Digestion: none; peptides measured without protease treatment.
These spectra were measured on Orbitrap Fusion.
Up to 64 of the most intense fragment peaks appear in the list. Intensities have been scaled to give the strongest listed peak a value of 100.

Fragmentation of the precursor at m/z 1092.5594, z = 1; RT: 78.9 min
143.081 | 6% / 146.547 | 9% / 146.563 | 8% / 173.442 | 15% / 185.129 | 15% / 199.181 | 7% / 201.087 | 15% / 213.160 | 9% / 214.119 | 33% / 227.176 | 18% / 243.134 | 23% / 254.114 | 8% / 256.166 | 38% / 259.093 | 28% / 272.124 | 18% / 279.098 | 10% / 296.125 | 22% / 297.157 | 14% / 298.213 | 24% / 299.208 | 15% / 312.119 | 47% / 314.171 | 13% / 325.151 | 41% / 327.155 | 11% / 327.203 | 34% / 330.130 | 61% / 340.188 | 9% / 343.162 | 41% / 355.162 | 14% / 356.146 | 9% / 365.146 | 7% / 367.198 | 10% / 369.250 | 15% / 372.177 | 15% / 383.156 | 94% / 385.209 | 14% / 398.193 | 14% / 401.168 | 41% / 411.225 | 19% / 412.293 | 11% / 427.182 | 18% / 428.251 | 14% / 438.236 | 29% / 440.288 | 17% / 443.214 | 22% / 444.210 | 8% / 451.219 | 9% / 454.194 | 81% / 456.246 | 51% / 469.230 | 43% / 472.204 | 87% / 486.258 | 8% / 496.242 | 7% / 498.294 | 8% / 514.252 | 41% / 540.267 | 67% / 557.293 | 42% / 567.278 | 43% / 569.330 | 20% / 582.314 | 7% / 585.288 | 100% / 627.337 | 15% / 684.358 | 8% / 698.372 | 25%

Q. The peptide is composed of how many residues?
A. Number of residues: 10.

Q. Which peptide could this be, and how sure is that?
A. EEAAALLVNY (confidence 0.99)

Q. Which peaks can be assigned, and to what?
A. y2 (296.125), b2 (259.093), b3 (330.130), b4 (401.168), b5 (472.204), b6 (585.288), b7 (698.372), b5-H2O (454.194), b6-H2O (567.278), a5 (444.210), a6 (557.293), internal AAA (214.119), internal EAA-H2O (254.114), internal AAL (256.166), internal EAA (272.124), internal ALL (298.213), internal LVN (327.203), internal EAAA (343.162), internal AALL (369.250), internal LLVN (440.288)